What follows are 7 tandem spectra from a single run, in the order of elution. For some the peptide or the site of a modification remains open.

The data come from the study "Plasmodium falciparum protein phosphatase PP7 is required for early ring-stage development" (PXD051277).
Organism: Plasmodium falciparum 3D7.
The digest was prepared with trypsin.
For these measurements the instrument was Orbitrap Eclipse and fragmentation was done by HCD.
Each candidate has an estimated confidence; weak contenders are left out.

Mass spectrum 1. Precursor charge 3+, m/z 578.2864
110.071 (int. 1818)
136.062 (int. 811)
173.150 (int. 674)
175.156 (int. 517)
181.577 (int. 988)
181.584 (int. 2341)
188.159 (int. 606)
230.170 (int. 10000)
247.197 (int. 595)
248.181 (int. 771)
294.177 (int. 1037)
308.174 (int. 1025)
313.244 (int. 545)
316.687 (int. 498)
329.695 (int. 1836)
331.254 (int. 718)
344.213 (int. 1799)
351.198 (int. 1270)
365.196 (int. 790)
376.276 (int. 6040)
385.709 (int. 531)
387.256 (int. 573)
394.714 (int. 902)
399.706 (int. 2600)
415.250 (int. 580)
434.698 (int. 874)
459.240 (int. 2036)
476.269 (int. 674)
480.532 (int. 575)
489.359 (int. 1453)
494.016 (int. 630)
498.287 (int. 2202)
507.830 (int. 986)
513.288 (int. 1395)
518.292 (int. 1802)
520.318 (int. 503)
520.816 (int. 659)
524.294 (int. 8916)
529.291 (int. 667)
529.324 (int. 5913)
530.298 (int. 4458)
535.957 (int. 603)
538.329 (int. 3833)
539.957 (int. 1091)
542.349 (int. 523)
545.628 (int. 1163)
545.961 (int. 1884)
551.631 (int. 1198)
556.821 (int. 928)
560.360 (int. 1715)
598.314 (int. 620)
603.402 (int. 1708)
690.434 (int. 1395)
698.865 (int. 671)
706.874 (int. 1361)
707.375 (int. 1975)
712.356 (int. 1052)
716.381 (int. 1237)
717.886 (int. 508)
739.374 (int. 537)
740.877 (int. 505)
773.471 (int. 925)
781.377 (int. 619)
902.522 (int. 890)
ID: [+229.1629]-NDRNS[+79.9663]M[+15.9949]SNLK[+229.1629]
Match confidence: confident
Peak identities:
110.071 (int. 1818) <?>
136.062 (int. 811) <?>
173.150 (int. 674) <?>
175.156 (int. 517) <?>
181.577 (int. 988) <?>
181.584 (int. 2341) <?>
188.159 (int. 606) <?>
230.170 (int. 10000) <tag ion>
247.197 (int. 595) <?>
248.181 (int. 771) <?>
294.177 (int. 1037) <?>
308.174 (int. 1025) <b3^2+>
313.244 (int. 545) <?>
316.687 (int. 498) <?>
329.695 (int. 1836) <?>
331.254 (int. 718) <?>
344.213 (int. 1799) <b1>
351.198 (int. 1270) <?>
365.196 (int. 790) <b4^2+>
376.276 (int. 6040) <y1>
385.709 (int. 531) <?>
387.256 (int. 573) <?>
394.714 (int. 902) <?>
399.706 (int. 2600) <b5-H3PO4^2+>
415.250 (int. 580) <?>
434.698 (int. 874) <?>
459.240 (int. 2036) <b2>
476.269 (int. 674) <?>
480.532 (int. 575) <?>
489.359 (int. 1453) <y2>
494.016 (int. 630) <?>
498.287 (int. 2202) <?>
507.830 (int. 986) <?>
513.288 (int. 1395) <?>
518.292 (int. 1802) <?>
520.318 (int. 503) <?>
520.816 (int. 659) <?>
524.294 (int. 8916) <?>
529.291 (int. 667) <?>
529.324 (int. 5913) <?>
530.298 (int. 4458) <?>
535.957 (int. 603) <?>
538.329 (int. 3833) <?>
539.957 (int. 1091) <?>
542.349 (int. 523) <?>
545.628 (int. 1163) <p-H3PO4^3+>
545.961 (int. 1884) <p-H3PO4^3+ iso1>
551.631 (int. 1198) <?>
556.821 (int. 928) <?>
560.360 (int. 1715) <?>
598.314 (int. 620) <b3-NH3>
603.402 (int. 1708) <y3>
690.434 (int. 1395) <y4>
698.865 (int. 671) <?>
706.874 (int. 1361) <?>
707.375 (int. 1975) <?>
712.356 (int. 1052) <b4-NH3>
716.381 (int. 1237) <?>
717.886 (int. 508) <?>
739.374 (int. 537) <?>
740.877 (int. 505) <?>
773.471 (int. 925) <y5-CH4SO>
781.377 (int. 619) <?>
902.522 (int. 890) <?>

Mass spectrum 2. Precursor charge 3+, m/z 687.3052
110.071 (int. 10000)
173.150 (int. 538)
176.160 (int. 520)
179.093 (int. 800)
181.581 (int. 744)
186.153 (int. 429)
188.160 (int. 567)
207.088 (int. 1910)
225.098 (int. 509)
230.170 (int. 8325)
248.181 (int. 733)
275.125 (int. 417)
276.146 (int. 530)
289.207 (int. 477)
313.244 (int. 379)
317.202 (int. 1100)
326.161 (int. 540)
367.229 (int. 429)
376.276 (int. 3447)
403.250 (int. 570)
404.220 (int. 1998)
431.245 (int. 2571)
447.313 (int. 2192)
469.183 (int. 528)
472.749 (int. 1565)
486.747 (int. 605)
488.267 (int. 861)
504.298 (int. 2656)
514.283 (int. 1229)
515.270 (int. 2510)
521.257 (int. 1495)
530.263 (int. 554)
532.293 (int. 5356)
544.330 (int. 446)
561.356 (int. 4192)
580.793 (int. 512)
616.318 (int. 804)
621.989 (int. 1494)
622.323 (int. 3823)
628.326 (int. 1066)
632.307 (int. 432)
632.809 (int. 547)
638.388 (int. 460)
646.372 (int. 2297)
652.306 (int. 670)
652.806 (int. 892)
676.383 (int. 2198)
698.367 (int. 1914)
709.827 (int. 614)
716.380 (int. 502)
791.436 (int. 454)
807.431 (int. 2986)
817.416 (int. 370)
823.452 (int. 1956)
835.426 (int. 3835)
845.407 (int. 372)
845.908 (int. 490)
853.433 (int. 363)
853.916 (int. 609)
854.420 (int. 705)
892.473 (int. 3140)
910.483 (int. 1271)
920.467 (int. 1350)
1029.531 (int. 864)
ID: [+229.1629]-SNTPS[+79.9663]HHS[+79.9663]FDNAK[+229.1629]
Match confidence: probable
Peak identities:
110.071 (int. 10000) <imm. H>
173.150 (int. 538) <?>
176.160 (int. 520) <?>
179.093 (int. 800) <?>
181.581 (int. 744) <?>
186.153 (int. 429) <?>
188.160 (int. 567) <?>
207.088 (int. 1910) <?>
225.098 (int. 509) <?>
230.170 (int. 8325) <tag ion>
248.181 (int. 733) <?>
275.125 (int. 417) <internal HH>
276.146 (int. 530) <?>
289.207 (int. 477) <a1>
313.244 (int. 379) <?>
317.202 (int. 1100) <b1>
326.161 (int. 540) <?>
367.229 (int. 429) <?>
376.276 (int. 3447) <y1>
403.250 (int. 570) <a2>
404.220 (int. 1998) <?>
431.245 (int. 2571) <b2>
447.313 (int. 2192) <y2>
469.183 (int. 528) <?>
472.749 (int. 1565) <?>
486.747 (int. 605) <b7-H3PO4^2+>
488.267 (int. 861) <?>
504.298 (int. 2656) <a3>
514.283 (int. 1229) <b3-H2O>
515.270 (int. 2510) <b3-NH3>
521.257 (int. 1495) <?>
530.263 (int. 554) <?>
532.293 (int. 5356) <b3>
544.330 (int. 446) <y3-NH3>
561.356 (int. 4192) <y3>
580.793 (int. 512) <?>
616.318 (int. 804) <?>
621.989 (int. 1494) <?>
622.323 (int. 3823) <?>
628.326 (int. 1066) <?>
632.307 (int. 432) <?>
632.809 (int. 547) <?>
638.388 (int. 460) <?>
646.372 (int. 2297) <?>
652.306 (int. 670) <?>
652.806 (int. 892) <?>
676.383 (int. 2198) <y4>
698.367 (int. 1914) <b5-H3PO4>
709.827 (int. 614) <?>
716.380 (int. 502) <?>
791.436 (int. 454) <?>
807.431 (int. 2986) <?>
817.416 (int. 370) <?>
823.452 (int. 1956) <y5>
835.426 (int. 3835) <b6-H3PO4>
845.407 (int. 372) <?>
845.908 (int. 490) <?>
853.433 (int. 363) <?>
853.916 (int. 609) <?>
854.420 (int. 705) <?>
892.473 (int. 3140) <y6-H3PO4>
910.483 (int. 1271) <?>
920.467 (int. 1350) <?>
1029.531 (int. 864) <y7-H3PO4>

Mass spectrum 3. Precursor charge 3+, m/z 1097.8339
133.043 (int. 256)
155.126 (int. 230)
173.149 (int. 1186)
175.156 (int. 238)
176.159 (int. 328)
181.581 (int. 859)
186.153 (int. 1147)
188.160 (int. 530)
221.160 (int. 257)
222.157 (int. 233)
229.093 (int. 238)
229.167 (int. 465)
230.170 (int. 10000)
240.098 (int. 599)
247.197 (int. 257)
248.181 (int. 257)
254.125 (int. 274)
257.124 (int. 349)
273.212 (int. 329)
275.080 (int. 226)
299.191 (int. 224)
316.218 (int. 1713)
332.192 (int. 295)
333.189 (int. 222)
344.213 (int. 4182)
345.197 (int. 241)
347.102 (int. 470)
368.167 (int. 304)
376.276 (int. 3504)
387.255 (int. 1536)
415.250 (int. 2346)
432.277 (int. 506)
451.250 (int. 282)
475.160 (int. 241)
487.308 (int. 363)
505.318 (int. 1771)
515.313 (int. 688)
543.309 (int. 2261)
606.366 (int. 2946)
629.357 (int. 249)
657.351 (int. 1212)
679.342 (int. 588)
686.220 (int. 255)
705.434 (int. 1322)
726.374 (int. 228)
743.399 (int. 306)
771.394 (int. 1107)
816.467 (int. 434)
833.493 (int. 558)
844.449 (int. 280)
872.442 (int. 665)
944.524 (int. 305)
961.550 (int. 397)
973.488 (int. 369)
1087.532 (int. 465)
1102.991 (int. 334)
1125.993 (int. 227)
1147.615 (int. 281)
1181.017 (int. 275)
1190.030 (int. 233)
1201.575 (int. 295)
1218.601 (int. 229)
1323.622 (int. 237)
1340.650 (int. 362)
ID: [+229.1629]-NAQNNTTNNRVC[+57.0215]SS[+79.9663]NC[+57.0215]GEQQVTEK[+229.1629]
Match confidence: possible
Not ruled out: [+229.1629]-NAQNNTTNNRVC[+57.0215]S[+79.9663]SNC[+57.0215]GEQQVTEK[+229.1629] (possible)
Peak identities (best match):
133.043 (int. 256) <imm. C(cam)>
155.126 (int. 230) <?>
173.149 (int. 1186) <?>
175.156 (int. 238) <?>
176.159 (int. 328) <?>
181.581 (int. 859) <?>
186.153 (int. 1147) <?>
188.160 (int. 530) <?>
221.160 (int. 257) <?>
222.157 (int. 233) <?>
229.093 (int. 238) <internal NN>
229.167 (int. 465) <?>
230.170 (int. 10000) <tag ion>
240.098 (int. 599) <?>
247.197 (int. 257) <?>
248.181 (int. 257) <?>
254.125 (int. 274) <?>
257.124 (int. 349) <internal QQ>
273.212 (int. 329) <?>
275.080 (int. 226) <internal NC[+57.0215]>
299.191 (int. 224) <?>
316.218 (int. 1713) <a1>
332.192 (int. 295) <?>
333.189 (int. 222) <?>
344.213 (int. 4182) <b1>
345.197 (int. 241) <?>
347.102 (int. 470) <internal C[+57.0215]GE>
368.167 (int. 304) <?>
376.276 (int. 3504) <y1>
387.255 (int. 1536) <a2>
415.250 (int. 2346) <b2>
432.277 (int. 506) <?>
451.250 (int. 282) <?>
475.160 (int. 241) <internal C[+57.0215]GEQ>
487.308 (int. 363) <y2-H2O>
505.318 (int. 1771) <y2>
515.313 (int. 688) <a3>
543.309 (int. 2261) <b3>
606.366 (int. 2946) <y3>
629.357 (int. 249) <a4>
657.351 (int. 1212) <b4>
679.342 (int. 588) <b10^2+>
686.220 (int. 255) <?>
705.434 (int. 1322) <y4>
726.374 (int. 228) <?>
743.399 (int. 306) <a5>
771.394 (int. 1107) <b5>
816.467 (int. 434) <y5-NH3>
833.493 (int. 558) <y5>
844.449 (int. 280) <a6>
872.442 (int. 665) <b6>
944.524 (int. 305) <y6-NH3>
961.550 (int. 397) <y6>
973.488 (int. 369) <b7>
1087.532 (int. 465) <b8>
1102.991 (int. 334) <y16^2+>
1125.993 (int. 227) <?>
1147.615 (int. 281) <y8>
1181.017 (int. 275) <b19-H3PO4^2+>
1190.030 (int. 233) <?>
1201.575 (int. 295) <b9>
1218.601 (int. 229) <?>
1323.622 (int. 237) <?>
1340.650 (int. 362) <b10-NH3>

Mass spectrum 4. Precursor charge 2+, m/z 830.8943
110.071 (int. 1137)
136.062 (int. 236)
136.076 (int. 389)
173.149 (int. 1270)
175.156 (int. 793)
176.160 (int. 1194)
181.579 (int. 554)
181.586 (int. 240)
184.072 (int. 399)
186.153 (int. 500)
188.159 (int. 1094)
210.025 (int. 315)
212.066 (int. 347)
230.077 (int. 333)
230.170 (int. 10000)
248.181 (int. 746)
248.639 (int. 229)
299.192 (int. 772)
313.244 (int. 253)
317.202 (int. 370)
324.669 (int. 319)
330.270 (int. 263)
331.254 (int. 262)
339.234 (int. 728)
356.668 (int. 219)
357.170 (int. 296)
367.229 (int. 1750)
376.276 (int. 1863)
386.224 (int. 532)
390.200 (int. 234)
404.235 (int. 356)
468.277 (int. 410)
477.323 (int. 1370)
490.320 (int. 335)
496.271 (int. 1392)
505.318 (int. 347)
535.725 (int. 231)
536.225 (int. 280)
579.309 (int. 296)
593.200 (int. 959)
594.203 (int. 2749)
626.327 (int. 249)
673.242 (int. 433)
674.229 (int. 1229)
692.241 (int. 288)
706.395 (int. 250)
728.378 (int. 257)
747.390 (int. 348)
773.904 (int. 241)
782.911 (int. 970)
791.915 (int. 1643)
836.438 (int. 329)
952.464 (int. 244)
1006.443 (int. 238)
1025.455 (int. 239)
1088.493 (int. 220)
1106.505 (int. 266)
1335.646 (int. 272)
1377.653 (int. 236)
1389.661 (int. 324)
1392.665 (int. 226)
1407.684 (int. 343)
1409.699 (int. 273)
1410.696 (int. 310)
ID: [+229.1629]-SS[+79.9663]INDENDTK[+229.1629]
Match confidence: likely
Not ruled out: [+229.1629]-S[+79.9663]SINDENDTK[+229.1629] (unlikely)
Peak identities (best match):
110.071 (int. 1137) <?>
136.062 (int. 236) <?>
136.076 (int. 389) <?>
173.149 (int. 1270) <?>
175.156 (int. 793) <?>
176.160 (int. 1194) <?>
181.579 (int. 554) <?>
181.586 (int. 240) <?>
184.072 (int. 399) <?>
186.153 (int. 500) <?>
188.159 (int. 1094) <?>
210.025 (int. 315) <?>
212.066 (int. 347) <?>
230.077 (int. 333) <?>
230.170 (int. 10000) <tag ion>
248.181 (int. 746) <?>
248.639 (int. 229) <?>
299.192 (int. 772) <?>
313.244 (int. 253) <?>
317.202 (int. 370) <b1>
324.669 (int. 319) <?>
330.270 (int. 263) <?>
331.254 (int. 262) <?>
339.234 (int. 728) <?>
356.668 (int. 219) <?>
357.170 (int. 296) <?>
367.229 (int. 1750) <?>
376.276 (int. 1863) <y1>
386.224 (int. 532) <b2-H3PO4>
390.200 (int. 234) <?>
404.235 (int. 356) <?>
468.277 (int. 410) <?>
477.323 (int. 1370) <y2>
490.320 (int. 335) <?>
496.271 (int. 1392) <?>
505.318 (int. 347) <?>
535.725 (int. 231) <?>
536.225 (int. 280) <?>
579.309 (int. 296) <?>
593.200 (int. 959) <?>
594.203 (int. 2749) <?>
626.327 (int. 249) <?>
673.242 (int. 433) <?>
674.229 (int. 1229) <?>
692.241 (int. 288) <?>
706.395 (int. 250) <y4>
728.378 (int. 257) <b5-H3PO4>
747.390 (int. 348) <?>
773.904 (int. 241) <?>
782.911 (int. 970) <?>
791.915 (int. 1643) <?>
836.438 (int. 329) <?>
952.464 (int. 244) <?>
1006.443 (int. 238) <?>
1025.455 (int. 239) <?>
1088.493 (int. 220) <?>
1106.505 (int. 266) <?>
1335.646 (int. 272) <?>
1377.653 (int. 236) <?>
1389.661 (int. 324) <?>
1392.665 (int. 226) <?>
1407.684 (int. 343) <?>
1409.699 (int. 273) <?>
1410.696 (int. 310) <?>

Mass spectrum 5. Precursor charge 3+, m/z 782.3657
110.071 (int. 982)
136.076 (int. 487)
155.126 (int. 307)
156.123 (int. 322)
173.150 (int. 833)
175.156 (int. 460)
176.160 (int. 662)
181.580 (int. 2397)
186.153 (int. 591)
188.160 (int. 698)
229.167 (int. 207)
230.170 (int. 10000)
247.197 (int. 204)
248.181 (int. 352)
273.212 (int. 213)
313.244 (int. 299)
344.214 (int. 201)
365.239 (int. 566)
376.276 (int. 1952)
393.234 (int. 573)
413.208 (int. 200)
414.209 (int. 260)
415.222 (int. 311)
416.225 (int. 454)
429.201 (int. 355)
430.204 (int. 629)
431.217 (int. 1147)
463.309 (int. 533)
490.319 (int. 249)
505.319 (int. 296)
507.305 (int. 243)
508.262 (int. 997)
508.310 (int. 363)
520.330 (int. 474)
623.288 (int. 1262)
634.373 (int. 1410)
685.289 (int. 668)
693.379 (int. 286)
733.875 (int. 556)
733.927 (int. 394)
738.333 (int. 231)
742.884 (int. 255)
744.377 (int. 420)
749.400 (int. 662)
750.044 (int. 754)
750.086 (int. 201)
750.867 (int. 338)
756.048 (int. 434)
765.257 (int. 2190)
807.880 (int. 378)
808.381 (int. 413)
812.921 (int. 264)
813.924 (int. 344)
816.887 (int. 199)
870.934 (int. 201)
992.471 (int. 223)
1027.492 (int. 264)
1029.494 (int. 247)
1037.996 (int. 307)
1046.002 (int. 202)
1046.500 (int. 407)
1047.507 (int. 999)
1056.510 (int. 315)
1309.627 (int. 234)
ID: [+229.1629]-YDDNGS[+79.9663]K[+229.1629]YDDNGSK[+229.1629]
Match confidence: confident
Peak identities:
110.071 (int. 982) <?>
136.076 (int. 487) <imm. Y>
155.126 (int. 307) <?>
156.123 (int. 322) <?>
173.150 (int. 833) <?>
175.156 (int. 460) <?>
176.160 (int. 662) <?>
181.580 (int. 2397) <?>
186.153 (int. 591) <?>
188.160 (int. 698) <?>
229.167 (int. 207) <?>
230.170 (int. 10000) <tag ion>
247.197 (int. 204) <?>
248.181 (int. 352) <?>
273.212 (int. 213) <?>
313.244 (int. 299) <?>
344.214 (int. 201) <?>
365.239 (int. 566) <a1>
376.276 (int. 1952) <y1>
393.234 (int. 573) <b1>
413.208 (int. 200) <?>
414.209 (int. 260) <?>
415.222 (int. 311) <?>
416.225 (int. 454) <?>
429.201 (int. 355) <?>
430.204 (int. 629) <?>
431.217 (int. 1147) <?>
463.309 (int. 533) <y2>
490.319 (int. 249) <?>
505.319 (int. 296) <?>
507.305 (int. 243) <?>
508.262 (int. 997) <b2>
508.310 (int. 363) <?>
520.330 (int. 474) <y3>
623.288 (int. 1262) <b3>
634.373 (int. 1410) <y4>
685.289 (int. 668) <?>
693.379 (int. 286) <?>
733.875 (int. 556) <?>
733.927 (int. 394) <?>
738.333 (int. 231) <?>
742.884 (int. 255) <?>
744.377 (int. 420) <?>
749.400 (int. 662) <y5>
750.044 (int. 754) <?>
750.086 (int. 201) <?>
750.867 (int. 338) <?>
756.048 (int. 434) <?>
765.257 (int. 2190) <?>
807.880 (int. 378) <?>
808.381 (int. 413) <?>
812.921 (int. 264) <y11-H3PO4^2+>
813.924 (int. 344) <?>
816.887 (int. 199) <?>
870.934 (int. 201) <?>
992.471 (int. 223) <?>
1027.492 (int. 264) <y7>
1029.494 (int. 247) <?>
1037.996 (int. 307) <?>
1046.002 (int. 202) <?>
1046.500 (int. 407) <?>
1047.507 (int. 999) <?>
1056.510 (int. 315) <?>
1309.627 (int. 234) <?>

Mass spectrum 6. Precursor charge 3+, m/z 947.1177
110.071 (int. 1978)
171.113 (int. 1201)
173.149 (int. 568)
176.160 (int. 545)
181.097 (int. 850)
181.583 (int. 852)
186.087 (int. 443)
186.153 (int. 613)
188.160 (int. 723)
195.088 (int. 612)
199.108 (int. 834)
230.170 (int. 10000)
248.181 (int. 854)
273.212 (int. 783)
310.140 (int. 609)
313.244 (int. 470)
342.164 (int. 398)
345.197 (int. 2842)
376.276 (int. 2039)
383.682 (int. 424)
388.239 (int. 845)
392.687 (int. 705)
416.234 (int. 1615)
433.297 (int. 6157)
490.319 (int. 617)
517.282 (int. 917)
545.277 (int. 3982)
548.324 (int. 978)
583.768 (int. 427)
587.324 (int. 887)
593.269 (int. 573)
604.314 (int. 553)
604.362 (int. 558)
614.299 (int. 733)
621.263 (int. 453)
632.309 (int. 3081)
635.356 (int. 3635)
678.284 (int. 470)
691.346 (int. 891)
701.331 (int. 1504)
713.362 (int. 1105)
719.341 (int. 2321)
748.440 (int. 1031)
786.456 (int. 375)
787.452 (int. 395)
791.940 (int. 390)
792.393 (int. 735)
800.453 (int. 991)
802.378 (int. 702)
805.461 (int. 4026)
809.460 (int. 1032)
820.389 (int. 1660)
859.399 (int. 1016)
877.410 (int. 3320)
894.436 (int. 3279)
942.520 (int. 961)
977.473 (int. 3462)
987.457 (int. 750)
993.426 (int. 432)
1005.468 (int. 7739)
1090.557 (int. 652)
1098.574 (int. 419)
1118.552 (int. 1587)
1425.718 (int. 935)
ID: [+229.1629]-DAESSTGQIPTPTES[+79.9663]SHGISDGK[+229.1629]
Match confidence: possible
Not ruled out: [+229.1629]-DAESSTGQIPTPTESS[+79.9663]HGISDGK[+229.1629] (possible); [+229.1629]-DAESSTGQIPTPT[+79.9663]ESSHGISDGK[+229.1629] (unlikely)
Peak identities (best match):
110.071 (int. 1978) <imm. H>
171.113 (int. 1201) <internal GI>
173.149 (int. 568) <?>
176.160 (int. 545) <?>
181.097 (int. 850) <internal PT-H2O>
181.583 (int. 852) <?>
186.087 (int. 443) <internal GQ>
186.153 (int. 613) <?>
188.160 (int. 723) <?>
195.088 (int. 612) <internal HG>
199.108 (int. 834) <internal PT>
230.170 (int. 10000) <tag ion>
248.181 (int. 854) <?>
273.212 (int. 783) <?>
310.140 (int. 609) <?>
313.244 (int. 470) <?>
342.164 (int. 398) <?>
345.197 (int. 2842) <b1>
376.276 (int. 2039) <y1>
383.682 (int. 424) <?>
388.239 (int. 845) <a2>
392.687 (int. 705) <?>
416.234 (int. 1615) <b2>
433.297 (int. 6157) <y2>
490.319 (int. 617) <?>
517.282 (int. 917) <a3>
545.277 (int. 3982) <b3>
548.324 (int. 978) <y3>
583.768 (int. 427) <?>
587.324 (int. 887) <?>
593.269 (int. 573) <?>
604.314 (int. 553) <a4>
604.362 (int. 558) <?>
614.299 (int. 733) <b4-H2O>
621.263 (int. 453) <?>
632.309 (int. 3081) <b4>
635.356 (int. 3635) <y4>
678.284 (int. 470) <?>
691.346 (int. 891) <a5>
701.331 (int. 1504) <b5-H2O>
713.362 (int. 1105) <y12-H3PO4^2+>
719.341 (int. 2321) <b5>
748.440 (int. 1031) <y5>
786.456 (int. 375) <?>
787.452 (int. 395) <y6-H2O>
791.940 (int. 390) <?>
792.393 (int. 735) <a6>
800.453 (int. 991) <?>
802.378 (int. 702) <b6-H2O>
805.461 (int. 4026) <y6>
809.460 (int. 1032) <?>
820.389 (int. 1660) <b6>
859.399 (int. 1016) <b7-H2O>
877.410 (int. 3320) <b7>
894.436 (int. 3279) <?>
942.520 (int. 961) <y7>
977.473 (int. 3462) <a8>
987.457 (int. 750) <b8-H2O>
993.426 (int. 432) <?>
1005.468 (int. 7739) <b8>
1090.557 (int. 652) <a9>
1098.574 (int. 419) <y9-H3PO4>
1118.552 (int. 1587) <b9>
1425.718 (int. 935) <y12-H3PO4>

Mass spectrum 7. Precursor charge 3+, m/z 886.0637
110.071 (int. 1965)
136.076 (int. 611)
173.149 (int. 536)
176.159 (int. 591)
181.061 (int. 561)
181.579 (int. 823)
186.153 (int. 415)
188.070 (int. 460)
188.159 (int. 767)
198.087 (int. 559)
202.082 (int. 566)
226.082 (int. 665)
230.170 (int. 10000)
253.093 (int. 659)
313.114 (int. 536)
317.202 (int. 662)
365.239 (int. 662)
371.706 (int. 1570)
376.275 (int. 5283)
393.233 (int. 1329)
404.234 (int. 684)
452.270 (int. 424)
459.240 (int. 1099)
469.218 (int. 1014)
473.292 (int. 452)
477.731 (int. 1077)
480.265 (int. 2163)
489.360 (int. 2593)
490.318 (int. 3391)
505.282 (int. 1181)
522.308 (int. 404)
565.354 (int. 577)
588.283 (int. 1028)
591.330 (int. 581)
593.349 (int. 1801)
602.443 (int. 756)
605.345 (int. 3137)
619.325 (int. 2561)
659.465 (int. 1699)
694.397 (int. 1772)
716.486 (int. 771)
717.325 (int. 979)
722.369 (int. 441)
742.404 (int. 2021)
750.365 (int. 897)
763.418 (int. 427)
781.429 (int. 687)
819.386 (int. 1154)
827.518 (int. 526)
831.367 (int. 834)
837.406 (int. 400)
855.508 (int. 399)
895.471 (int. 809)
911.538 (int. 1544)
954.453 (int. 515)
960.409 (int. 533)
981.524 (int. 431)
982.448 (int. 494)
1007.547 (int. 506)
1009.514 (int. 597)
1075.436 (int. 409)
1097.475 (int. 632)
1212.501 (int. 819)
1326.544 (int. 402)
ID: [+229.1629]-YSLTSNNNDS[+79.9663]QT[+79.9663]SIHDNK[+229.1629]
Match confidence: unlikely
Not ruled out: [+229.1629]-YSLTSNNNDSQT[+79.9663]S[+79.9663]IHDNK[+229.1629] (unlikely); [+229.1629]-YSLTSNNNDS[+79.9663]QTS[+79.9663]IHDNK[+229.1629] (unlikely)
Peak identities (best match):
110.071 (int. 1965) <imm. H>
136.076 (int. 611) <imm. Y>
173.149 (int. 536) <?>
176.159 (int. 591) <?>
181.061 (int. 561) <?>
181.579 (int. 823) <?>
186.153 (int. 415) <?>
188.070 (int. 460) <?>
188.159 (int. 767) <?>
198.087 (int. 559) <?>
202.082 (int. 566) <internal SN>
226.082 (int. 665) <?>
230.170 (int. 10000) <tag ion>
253.093 (int. 659) <internal HD>
313.114 (int. 536) <?>
317.202 (int. 662) <?>
365.239 (int. 662) <a1>
371.706 (int. 1570) <y4^2+>
376.275 (int. 5283) <y1>
393.233 (int. 1329) <b1>
404.234 (int. 684) <?>
452.270 (int. 424) <a2>
459.240 (int. 1099) <?>
469.218 (int. 1014) <?>
473.292 (int. 452) <y2-NH3>
477.731 (int. 1077) <?>
480.265 (int. 2163) <b2>
489.360 (int. 2593) <?>
490.318 (int. 3391) <y2>
505.282 (int. 1181) <?>
522.308 (int. 404) <?>
565.354 (int. 577) <a3>
588.283 (int. 1028) <?>
591.330 (int. 581) <?>
593.349 (int. 1801) <b3>
602.443 (int. 756) <?>
605.345 (int. 3137) <y3>
619.325 (int. 2561) <?>
659.465 (int. 1699) <?>
694.397 (int. 1772) <b4>
716.486 (int. 771) <?>
717.325 (int. 979) <?>
722.369 (int. 441) <?>
742.404 (int. 2021) <y4>
750.365 (int. 897) <?>
763.418 (int. 427) <b5-H2O>
781.429 (int. 687) <b5>
819.386 (int. 1154) <?>
827.518 (int. 526) <?>
831.367 (int. 834) <?>
837.406 (int. 400) <?>
855.508 (int. 399) <?>
895.471 (int. 809) <b6>
911.538 (int. 1544) <?>
954.453 (int. 515) <?>
960.409 (int. 533) <?>
981.524 (int. 431) <a7>
982.448 (int. 494) <?>
1007.547 (int. 506) <?>
1009.514 (int. 597) <b7>
1075.436 (int. 409) <?>
1097.475 (int. 632) <?>
1212.501 (int. 819) <?>
1326.544 (int. 402) <?>